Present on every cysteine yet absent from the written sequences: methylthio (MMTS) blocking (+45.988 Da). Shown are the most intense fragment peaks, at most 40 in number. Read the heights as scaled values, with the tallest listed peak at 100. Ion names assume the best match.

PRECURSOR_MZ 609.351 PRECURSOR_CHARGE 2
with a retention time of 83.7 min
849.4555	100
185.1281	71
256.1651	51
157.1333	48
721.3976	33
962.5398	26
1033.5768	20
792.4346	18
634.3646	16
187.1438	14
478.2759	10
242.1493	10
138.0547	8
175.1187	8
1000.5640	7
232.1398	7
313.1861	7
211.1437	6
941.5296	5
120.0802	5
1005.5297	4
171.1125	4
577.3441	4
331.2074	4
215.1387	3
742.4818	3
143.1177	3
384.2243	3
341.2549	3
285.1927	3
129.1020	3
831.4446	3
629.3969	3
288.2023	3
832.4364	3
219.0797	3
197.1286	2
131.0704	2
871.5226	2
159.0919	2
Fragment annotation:
849.46: y9
185.13: b2
256.17: b3
157.13: a2
721.40: y7
962.54: y10
1033.58: y11
792.43: y8
634.36: y6
478.28: y4
242.15: internal-ALG
175.12: y1
232.14: y2
313.19: internal-ALGA
120.08: imm(F)
171.11: internal-LG
577.34: y5
331.21: y3
143.12: internal-LG-28
831.44: y9-18
832.44: y9-17
Proposed peptide: ALALGASGVFVGR (0.99)
Modified residues: none | Formula: C55H92N16O15 | Calculated monoisotopic mass: 1216.6928 Da | Share of listed intensity explained: 84% | Bonds covered: 11 of 12 | Residues whose order the peaks leave open: A1-L2

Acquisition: Organism(s): Marchantia polymorpha. Proteolysis: trypsin. Spectra were acquired by HCD fragmentation; the instrument was Orbitrap Exploris 480.